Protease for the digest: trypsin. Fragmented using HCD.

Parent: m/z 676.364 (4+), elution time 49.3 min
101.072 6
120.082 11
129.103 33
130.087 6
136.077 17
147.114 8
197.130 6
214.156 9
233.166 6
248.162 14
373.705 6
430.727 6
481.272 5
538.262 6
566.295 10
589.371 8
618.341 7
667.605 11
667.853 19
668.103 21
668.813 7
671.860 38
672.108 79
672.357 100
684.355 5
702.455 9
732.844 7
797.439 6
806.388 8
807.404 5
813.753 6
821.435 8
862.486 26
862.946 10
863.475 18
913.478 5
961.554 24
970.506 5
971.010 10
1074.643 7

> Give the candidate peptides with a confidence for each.
QLKQHQNTMEDKFIVC[Carbamidomethyl]LNKVTK
Confidence: confident, 99%

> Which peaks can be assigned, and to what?
a1 101.072 | imm. F 120.082 | y1-H2O 129.103 | y1-NH3 130.087 | y1 147.114 | y5 3+ 197.130 | a2 214.156 | y2 248.162 | b6-NH3 2+ 373.705 | b7-NH3 2+ 430.727 | y8 2+ 481.272 | y5 589.371 | b5-NH3 618.341 | b11-NH3 2+ 668.813 | parent-H2O 4+ 671.860 | parent-NH3 4+ 672.108 | parent-NH3 4+ isotope 672.357 | y6 702.455 | b12-NH3 2+ 732.844 | y13 2+ 797.439 | b13-NH3 2+ 806.388 | y7 862.486 | y15 2+ 913.478 | y8 961.554 | y16 2+ 970.506 | y16 2+ isotope 971.010 | y9 1074.643

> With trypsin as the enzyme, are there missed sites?
The missed-cleavage count is 3, with no cut after K3, K12 and K19.

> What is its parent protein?
DNA-dependent protein kinase catalytic subunit (PRKDC, P78527), residues 2348 to 2369.